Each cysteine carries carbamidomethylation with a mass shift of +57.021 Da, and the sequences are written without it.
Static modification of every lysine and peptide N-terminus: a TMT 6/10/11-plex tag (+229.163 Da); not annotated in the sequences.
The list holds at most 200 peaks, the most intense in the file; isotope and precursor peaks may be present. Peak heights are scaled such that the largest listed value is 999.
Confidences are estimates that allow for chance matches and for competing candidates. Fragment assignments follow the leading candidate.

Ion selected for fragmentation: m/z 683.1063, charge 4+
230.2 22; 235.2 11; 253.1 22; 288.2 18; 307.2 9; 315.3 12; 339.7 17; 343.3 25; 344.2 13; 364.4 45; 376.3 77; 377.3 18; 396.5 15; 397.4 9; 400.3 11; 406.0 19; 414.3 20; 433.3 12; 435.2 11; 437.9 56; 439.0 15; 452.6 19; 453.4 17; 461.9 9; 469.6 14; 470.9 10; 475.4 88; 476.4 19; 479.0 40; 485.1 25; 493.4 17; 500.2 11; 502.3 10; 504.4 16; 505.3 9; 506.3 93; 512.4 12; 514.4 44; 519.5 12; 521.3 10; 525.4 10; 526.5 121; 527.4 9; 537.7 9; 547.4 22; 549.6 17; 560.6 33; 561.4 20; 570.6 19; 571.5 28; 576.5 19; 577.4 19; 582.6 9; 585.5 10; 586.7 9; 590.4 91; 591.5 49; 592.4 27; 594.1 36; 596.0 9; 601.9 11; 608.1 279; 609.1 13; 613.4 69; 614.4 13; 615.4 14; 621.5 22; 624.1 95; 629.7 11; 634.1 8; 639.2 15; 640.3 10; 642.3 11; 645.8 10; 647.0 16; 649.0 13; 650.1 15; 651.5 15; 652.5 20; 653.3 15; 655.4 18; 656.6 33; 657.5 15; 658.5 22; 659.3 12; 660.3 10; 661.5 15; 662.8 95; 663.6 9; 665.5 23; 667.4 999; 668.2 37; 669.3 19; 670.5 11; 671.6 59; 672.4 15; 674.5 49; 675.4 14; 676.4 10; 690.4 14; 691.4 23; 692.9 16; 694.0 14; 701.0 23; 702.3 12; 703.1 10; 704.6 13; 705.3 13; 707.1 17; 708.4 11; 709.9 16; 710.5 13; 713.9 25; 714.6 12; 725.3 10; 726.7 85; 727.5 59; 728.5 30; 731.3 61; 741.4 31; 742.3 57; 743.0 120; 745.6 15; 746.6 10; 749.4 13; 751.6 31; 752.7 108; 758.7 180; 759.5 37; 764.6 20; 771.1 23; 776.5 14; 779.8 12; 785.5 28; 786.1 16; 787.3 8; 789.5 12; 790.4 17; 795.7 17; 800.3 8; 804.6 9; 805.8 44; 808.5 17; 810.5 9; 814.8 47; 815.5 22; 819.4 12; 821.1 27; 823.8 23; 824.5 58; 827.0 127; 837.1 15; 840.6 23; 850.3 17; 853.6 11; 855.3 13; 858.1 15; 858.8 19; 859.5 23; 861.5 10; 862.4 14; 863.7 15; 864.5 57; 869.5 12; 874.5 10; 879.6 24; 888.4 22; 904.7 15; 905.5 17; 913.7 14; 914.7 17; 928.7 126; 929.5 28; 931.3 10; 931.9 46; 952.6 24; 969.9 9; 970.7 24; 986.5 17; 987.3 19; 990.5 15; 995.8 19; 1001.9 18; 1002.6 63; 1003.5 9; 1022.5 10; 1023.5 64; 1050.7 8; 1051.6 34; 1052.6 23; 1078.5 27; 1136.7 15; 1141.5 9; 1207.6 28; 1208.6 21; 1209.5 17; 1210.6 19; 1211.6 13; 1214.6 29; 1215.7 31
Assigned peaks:
- 376.3: y1 +K
- 475.4: y2 +V
- 590.4: y3 +D
- 624.1: y9(2+)
- 758.7: y12(2+) +PGD
- 506.3: y12(3+)
- 1051.6: b6
- 526.5: b6(2+)
- 1214.6: b7 +Y
- 608.1: b7(2+)
- 771.1: b11(2+)
- 928.7: b14(2+) +SVE
- 752.7: b17(3+) +M[Oxidation]HD
- 377.3: y1 13C
- 476.4: y2 13C
- 1052.6: b6 13C
Ranking:
- RYELLFYPGDGSVEM[Oxidation]HDVK (99%)
Mods: oxidation on M15 | Molecular formula: C118[13C]8H191N27[15N]2O36S | Mass error: +0.9 ppm | Cleavages seen: 8 of 18 | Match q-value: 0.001 | Protein match: Nucleoside diphosphate kinase homolog 7 (NME7, Q9Y5B8) | Organism: Homo sapiens

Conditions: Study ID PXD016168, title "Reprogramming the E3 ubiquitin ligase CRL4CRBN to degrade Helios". The material is from Homo sapiens. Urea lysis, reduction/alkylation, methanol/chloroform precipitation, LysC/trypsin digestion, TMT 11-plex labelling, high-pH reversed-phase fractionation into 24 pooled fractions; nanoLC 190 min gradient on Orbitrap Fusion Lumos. Conditions of this sample: run type: fraction series; strain: Jurkat; material: cells; health: T-cell acute lymphoblastic leukemia cell line; time: 4 hours; tmt channels: vehicle (DMSO) x3, ALV1 1 µM, ALV2 1 µM; fraction: 3. Protease for the digest: trypsin. Tandem mass spectra were obtained on Orbitrap Fusion Lumos by means of CID fragmentation. MS2 resolution: low (0.5 m/z tolerance).